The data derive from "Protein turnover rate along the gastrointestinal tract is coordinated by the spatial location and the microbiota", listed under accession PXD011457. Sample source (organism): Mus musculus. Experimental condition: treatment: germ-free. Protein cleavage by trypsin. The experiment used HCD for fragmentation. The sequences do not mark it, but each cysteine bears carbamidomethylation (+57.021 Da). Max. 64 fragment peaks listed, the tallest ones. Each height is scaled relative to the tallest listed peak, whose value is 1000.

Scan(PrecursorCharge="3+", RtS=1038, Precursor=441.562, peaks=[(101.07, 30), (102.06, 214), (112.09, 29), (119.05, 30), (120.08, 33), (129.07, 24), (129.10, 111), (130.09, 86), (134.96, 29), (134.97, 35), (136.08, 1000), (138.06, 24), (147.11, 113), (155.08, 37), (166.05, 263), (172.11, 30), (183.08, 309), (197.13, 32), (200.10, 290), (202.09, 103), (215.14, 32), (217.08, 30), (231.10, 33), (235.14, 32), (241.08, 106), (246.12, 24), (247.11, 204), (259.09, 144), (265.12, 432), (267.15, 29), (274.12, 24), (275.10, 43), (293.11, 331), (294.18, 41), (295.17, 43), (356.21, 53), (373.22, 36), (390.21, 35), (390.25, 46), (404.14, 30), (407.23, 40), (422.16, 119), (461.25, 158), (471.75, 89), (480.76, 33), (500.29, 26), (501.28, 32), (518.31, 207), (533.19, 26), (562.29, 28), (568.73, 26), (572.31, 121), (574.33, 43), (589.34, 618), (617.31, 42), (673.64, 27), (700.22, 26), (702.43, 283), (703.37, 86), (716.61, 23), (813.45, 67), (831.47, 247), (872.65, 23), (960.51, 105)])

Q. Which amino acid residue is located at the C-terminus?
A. Lysine, i.e. K.

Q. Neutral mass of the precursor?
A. By the relation M = (m/z − 1.00728) × 3, M is 1321.664 Da.

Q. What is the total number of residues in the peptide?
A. A total of 11 residues.

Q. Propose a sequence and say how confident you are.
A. AQYEEIAQRSK - secure, 99%

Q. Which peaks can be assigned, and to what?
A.
| m/z | ion |
|---|---|
| 147.11 | y1+ |
| 390.25 | y3+ |
| 518.31 | y4+ |
| 589.34 | y5+ |
| 295.17 | y5++ |
| 702.43 | y6+ |
| 831.47 | y7+ |
| 960.51 | y8+ |
| 480.76 | y8++ |
| 562.29 | y9++ |
| 200.10 | b2+ |
| 129.10 | y1-H2O+ |
| 130.09 | y1-NH3+ |
| 373.22 | y3-NH3+ |
| 500.29 | y4-H2O+ |
| 501.28 | y4-NH3+ |
| 572.31 | y5-NH3+ |
| 813.45 | y7-H2O+ |
| 407.23 | y7-H2O++ |
| 471.75 | y8-H2O++ |
| 617.31 | y10-H2O++ |
| 183.08 | b2-NH3+ |
| 172.11 | a2+ |
| 231.10 | EE-CO internal |
| 241.08 | EE-H2O internal |
| 259.09 | EE internal |
| 265.12 | YE-CO internal |
| 275.10 | YE-H2O internal |
| 293.11 | YE internal |
| 356.21 | AQR internal |
| 404.14 | YEE-H2O internal |
| 422.16 | YEE internal |
| 101.07 | immonium Q |
| 102.06 | immonium E |
| 112.09 | immonium R-NH3 |
| 136.08 | immonium Y |

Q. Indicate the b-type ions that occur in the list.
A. b2.